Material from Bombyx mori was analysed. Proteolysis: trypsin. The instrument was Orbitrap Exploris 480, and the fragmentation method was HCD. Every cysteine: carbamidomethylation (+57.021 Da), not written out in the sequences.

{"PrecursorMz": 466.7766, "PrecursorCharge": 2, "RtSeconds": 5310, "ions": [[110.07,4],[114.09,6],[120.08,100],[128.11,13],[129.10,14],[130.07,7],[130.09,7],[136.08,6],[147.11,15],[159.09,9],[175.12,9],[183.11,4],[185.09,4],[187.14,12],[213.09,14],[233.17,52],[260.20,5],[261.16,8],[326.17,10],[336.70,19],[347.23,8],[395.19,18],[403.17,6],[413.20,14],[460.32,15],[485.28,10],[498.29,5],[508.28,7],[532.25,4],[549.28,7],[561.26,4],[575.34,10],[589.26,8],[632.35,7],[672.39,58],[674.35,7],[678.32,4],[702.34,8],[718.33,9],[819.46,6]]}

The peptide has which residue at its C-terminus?
The residue is lysine (K).

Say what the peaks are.
147.11 -> y1+, 260.20 -> y2+, 347.23 -> y3+, 460.32 -> y4+, 575.34 -> y5+, 672.39 -> y6+, 336.70 -> y6++, 819.46 -> y7+, 261.16 -> b2+, 129.10 -> y1-H2O+, 130.09 -> y1-NH3+, 233.17 -> a2+, 185.09 -> int. PD-CO, 213.09 -> int. PD, 326.17 -> int. PDL, 413.20 -> int. PDLS, 120.08 -> immonium F

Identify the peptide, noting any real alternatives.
{"IFPDLSIK": 0.99}

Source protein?
Eukaryotic translation initiation factor 4H (733087, Q0ZB75), residues 56 to 63.

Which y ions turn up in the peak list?
y1, y2, y3, y4, y5, y6 and y7.

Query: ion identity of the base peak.
m/z 120.08 represents immonium F, namely the immonium ion of phenylalanine.

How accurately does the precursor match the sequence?
+0.8 ppm, based on a calculated m/z of 466.7762.